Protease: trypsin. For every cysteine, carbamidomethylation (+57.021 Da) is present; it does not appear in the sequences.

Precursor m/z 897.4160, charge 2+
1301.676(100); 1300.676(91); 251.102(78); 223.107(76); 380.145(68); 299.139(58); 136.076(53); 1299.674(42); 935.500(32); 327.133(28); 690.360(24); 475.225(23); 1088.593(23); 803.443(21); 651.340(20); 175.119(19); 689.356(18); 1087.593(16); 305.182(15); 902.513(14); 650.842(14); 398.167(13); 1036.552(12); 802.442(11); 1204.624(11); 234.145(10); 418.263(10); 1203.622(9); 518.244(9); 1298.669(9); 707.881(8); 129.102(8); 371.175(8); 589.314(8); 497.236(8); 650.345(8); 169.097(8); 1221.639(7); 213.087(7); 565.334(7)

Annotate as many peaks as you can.
299.139	a2
136.076	imm. Y
935.500	y8
327.133	b2
305.182	y3
1036.552	y9
1204.624	y11-18 isotope
234.145	y2
418.263	y4
1203.622	y11-18
518.244	int PCLF
129.102	y1-18
371.175	int PCL
1221.639	y11
565.334	y5

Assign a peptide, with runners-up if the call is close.
- YYMDGQTPCLFIASK 0.99

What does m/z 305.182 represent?
The peak at m/z 305.182 is y3: the last 3 residues (ASK), charge 1+.